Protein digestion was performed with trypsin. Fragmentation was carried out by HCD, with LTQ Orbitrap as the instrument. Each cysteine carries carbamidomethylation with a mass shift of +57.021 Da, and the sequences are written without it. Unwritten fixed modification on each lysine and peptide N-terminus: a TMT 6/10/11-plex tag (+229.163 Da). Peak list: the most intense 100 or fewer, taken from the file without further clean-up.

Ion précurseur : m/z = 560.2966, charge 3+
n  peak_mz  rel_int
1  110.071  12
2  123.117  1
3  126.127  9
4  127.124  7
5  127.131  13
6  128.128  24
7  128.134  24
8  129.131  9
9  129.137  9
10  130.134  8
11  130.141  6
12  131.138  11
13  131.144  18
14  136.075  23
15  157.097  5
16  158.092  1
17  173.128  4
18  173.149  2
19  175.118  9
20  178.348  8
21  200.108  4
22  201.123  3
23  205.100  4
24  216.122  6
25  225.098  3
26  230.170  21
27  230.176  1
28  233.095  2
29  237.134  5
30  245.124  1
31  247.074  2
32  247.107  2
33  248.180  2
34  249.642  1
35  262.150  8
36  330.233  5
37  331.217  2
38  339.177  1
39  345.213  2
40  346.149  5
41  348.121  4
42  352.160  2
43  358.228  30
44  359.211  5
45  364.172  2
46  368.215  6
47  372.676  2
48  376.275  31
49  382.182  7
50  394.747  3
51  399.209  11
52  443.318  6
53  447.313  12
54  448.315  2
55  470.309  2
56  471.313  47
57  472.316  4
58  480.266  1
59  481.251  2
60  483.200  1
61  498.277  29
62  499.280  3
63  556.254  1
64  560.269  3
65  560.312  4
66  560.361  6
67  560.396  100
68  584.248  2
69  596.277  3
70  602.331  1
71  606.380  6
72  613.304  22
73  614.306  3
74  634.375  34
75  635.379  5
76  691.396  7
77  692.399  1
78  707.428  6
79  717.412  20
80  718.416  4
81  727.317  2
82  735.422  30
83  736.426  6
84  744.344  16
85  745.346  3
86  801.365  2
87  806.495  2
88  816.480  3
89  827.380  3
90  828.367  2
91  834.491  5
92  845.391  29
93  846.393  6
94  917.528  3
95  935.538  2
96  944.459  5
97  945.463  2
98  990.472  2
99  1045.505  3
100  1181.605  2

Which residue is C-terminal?
R = arginine.

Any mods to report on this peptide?
No, nothing to report.

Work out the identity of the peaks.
[(110.071, "immonium H"), (126.127, "reporter"), (127.124, "reporter"), (127.131, "reporter"), (128.128, "reporter"), (128.134, "reporter"), (129.131, "reporter"), (129.137, "reporter"), (130.134, "reporter"), (130.141, "reporter"), (131.138, "reporter"), (131.144, "reporter"), (136.075, "immonium Y"), (158.092, "y1-17"), (173.128, "int TV-28"), (175.118, "y1"), (200.108, "y3^2"), (201.123, "int TV"), (205.100, "int TM-28"), (225.098, "int HS"), (230.170, "whole tag"), (233.095, "int TM"), (237.134, "int VH"), (245.124, "y2-17"), (247.074, "int MD"), (249.642, "y4^2"), (262.150, "y2"), (330.233, "a1"), (348.121, "int TMD"), (352.160, "int DVH"), (358.228, "b1"), (372.676, "y6^2"), (382.182, "y3-17"), (399.209, "y3"), (443.318, "a2"), (471.313, "b2"), (472.316, "b2 13C"), (480.266, "y4-18"), (481.251, "y4-17"), (483.200, "int MDVH"), (498.277, "y4"), (499.280, "y4 13C"), (596.277, "y5-17"), (606.380, "a3"), (613.304, "y5"), (614.306, "y5 13C"), (634.375, "b3"), (635.379, "b3 13C"), (707.428, "a4"), (717.412, "b4-18"), (718.416, "b4-18 13C"), (727.317, "y6-17"), (735.422, "b4"), (736.426, "b4 13C"), (744.344, "y6"), (745.346, "y6 13C"), (806.495, "a5"), (816.480, "b5-18"), (827.380, "y7-18"), (828.367, "y7-17"), (834.491, "b5"), (845.391, "y7"), (846.393, "y7 13C"), (917.528, "b6-18"), (935.538, "b6"), (944.459, "y8"), (945.463, "y8 13C"), (1045.505, "y9"), (1181.605, "b8")]

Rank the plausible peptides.
QLYTVTMDVHSR
Est. probability: 0.99

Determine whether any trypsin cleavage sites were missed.
Missed cleavages: none.